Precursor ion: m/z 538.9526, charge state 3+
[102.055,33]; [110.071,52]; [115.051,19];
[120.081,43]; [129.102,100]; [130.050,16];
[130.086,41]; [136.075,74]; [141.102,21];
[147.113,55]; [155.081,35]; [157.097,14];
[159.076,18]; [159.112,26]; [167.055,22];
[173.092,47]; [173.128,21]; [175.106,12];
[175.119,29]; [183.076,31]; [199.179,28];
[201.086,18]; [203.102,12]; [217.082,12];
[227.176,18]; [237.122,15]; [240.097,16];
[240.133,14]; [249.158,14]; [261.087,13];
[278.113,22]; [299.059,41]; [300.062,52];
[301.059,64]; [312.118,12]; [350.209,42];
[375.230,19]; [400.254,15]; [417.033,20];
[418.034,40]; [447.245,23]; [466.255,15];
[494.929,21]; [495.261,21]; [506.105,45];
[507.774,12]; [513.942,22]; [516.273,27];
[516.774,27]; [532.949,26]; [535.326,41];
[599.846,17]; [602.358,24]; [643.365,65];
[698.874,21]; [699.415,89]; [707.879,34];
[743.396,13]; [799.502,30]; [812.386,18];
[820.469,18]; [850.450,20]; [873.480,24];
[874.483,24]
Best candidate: EAESEKK(+114.04)PGGISLR
ID confidence: low
Alternatives: EAESEK(+114.04)KPGGISLR (low)
Too few site-determining ions to place the modification firmly.
Annotation for the first candidate:
[102.055,33] = a1; [110.071,52] = n/a; [115.051,19] = n/a;
[120.081,43] = n/a; [129.102,100] = n/a; [130.050,16] = n/a;
[130.086,41] = n/a; [136.075,74] = n/a; [141.102,21] = n/a;
[147.113,55] = n/a; [155.081,35] = n/a; [157.097,14] = n/a;
[159.076,18] = n/a; [159.112,26] = n/a; [167.055,22] = n/a;
[173.092,47] = a2; [173.128,21] = n/a; [175.106,12] = n/a;
[175.119,29] = y1; [183.076,31] = b2-H2O; [199.179,28] = n/a;
[201.086,18] = b2; [203.102,12] = n/a; [217.082,12] = n/a;
[227.176,18] = n/a; [237.122,15] = n/a; [240.097,16] = n/a;
[240.133,14] = n/a; [249.158,14] = n/a; [261.087,13] = n/a;
[278.113,22] = n/a; [299.059,41] = n/a; [300.062,52] = n/a;
[301.059,64] = n/a; [312.118,12] = b3-H2O; [350.209,42] = y7^2;
[375.230,19] = y3; [400.254,15] = n/a; [417.033,20] = n/a;
[418.034,40] = n/a; [447.245,23] = n/a; [466.255,15] = n/a;
[494.929,21] = n/a; [495.261,21] = n/a; [506.105,45] = n/a;
[507.774,12] = n/a; [513.942,22] = n/a; [516.273,27] = n/a;
[516.774,27] = n/a; [532.949,26] = precursor-H2O^3; [535.326,41] = y9^2;
[599.846,17] = y10^2; [602.358,24] = y6; [643.365,65] = y11^2;
[698.874,21] = y12-H2O^2; [699.415,89] = y7; [707.879,34] = y12^2;
[743.396,13] = y13^2; [799.502,30] = n/a; [812.386,18] = n/a;
[820.469,18] = n/a; [850.450,20] = n/a; [873.480,24] = n/a;
[874.483,24] = n/a

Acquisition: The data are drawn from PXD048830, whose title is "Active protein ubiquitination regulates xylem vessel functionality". The sample was taken from Arabidopsis thaliana. Urea lysis, filter-aided trypsin digestion, K-ε-GG immunoaffinity enrichment of ubiquitinated peptides, label-free; EASY-nLC 1200 C18 115 min gradient, Q Exactive Plus, data-dependent TOP15. The sample: material: seedling; treatment: dexamethasone (DEX); dose: 10 uM; time: 6 h; medium: Murashige and Skoog medium; extract: ubiquitin remnant (K-ε-GG) peptide immunoprecipitation. The digestion used trypsin. These are HCD spectra acquired on Q Exactive Plus.